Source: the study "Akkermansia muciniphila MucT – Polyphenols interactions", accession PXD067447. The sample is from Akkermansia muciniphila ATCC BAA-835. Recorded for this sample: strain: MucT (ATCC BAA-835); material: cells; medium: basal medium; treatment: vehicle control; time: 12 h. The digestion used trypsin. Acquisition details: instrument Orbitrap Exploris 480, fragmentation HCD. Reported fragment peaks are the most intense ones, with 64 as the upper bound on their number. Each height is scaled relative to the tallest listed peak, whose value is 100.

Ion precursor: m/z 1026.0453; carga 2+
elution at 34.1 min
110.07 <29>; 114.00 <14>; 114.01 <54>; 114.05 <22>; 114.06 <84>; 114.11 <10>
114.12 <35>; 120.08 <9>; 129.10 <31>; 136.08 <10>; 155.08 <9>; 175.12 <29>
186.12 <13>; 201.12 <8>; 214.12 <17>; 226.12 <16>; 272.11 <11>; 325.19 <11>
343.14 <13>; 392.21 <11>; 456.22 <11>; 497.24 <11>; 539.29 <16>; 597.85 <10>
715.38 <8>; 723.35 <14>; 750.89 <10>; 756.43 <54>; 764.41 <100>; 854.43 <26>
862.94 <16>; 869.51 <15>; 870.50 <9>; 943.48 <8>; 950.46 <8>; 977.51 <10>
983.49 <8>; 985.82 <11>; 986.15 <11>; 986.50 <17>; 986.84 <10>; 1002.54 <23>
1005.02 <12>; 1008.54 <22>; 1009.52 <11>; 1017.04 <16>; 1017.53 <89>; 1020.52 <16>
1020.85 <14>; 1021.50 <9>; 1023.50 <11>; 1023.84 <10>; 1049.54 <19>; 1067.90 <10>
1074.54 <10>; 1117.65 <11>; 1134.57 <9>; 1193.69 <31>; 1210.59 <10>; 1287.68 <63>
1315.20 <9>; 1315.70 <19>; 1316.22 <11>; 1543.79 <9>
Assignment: NVIPHAVRDVADAAAAFSAR
Est. probability: 90%
PTMs: none
Molecular formula: C89H143N29O27
Precursor error: +2.5 ppm
Intensity explained: 40%
Backbone bonds with an ion: 8 of 19
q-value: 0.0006
Source protein: Miro domain protein (Amuc_1762, B2UMM4)
Location: 7-26
Protein's organism: Akkermansia muciniphila
Observed mass: 2050.076 Da
Marked peaks:
764.41,y(8)
1017.53,precursor-NH3(2+)
1287.68,b(12)
110.07,imm H
175.12,y(1)
854.43,y(17)-NH3(2+)
1002.54,b(9)
1049.54,y(11)
214.12,b(2)
862.94,y(17)(2+)
1017.04,precursor-H2O(2+)
869.51,b(8)-H2O
186.12,a(2)
750.89,b(15)(2+)
870.50,b(8)-NH3
120.08,imm F
950.46,y(10)
715.38,b(14)(2+)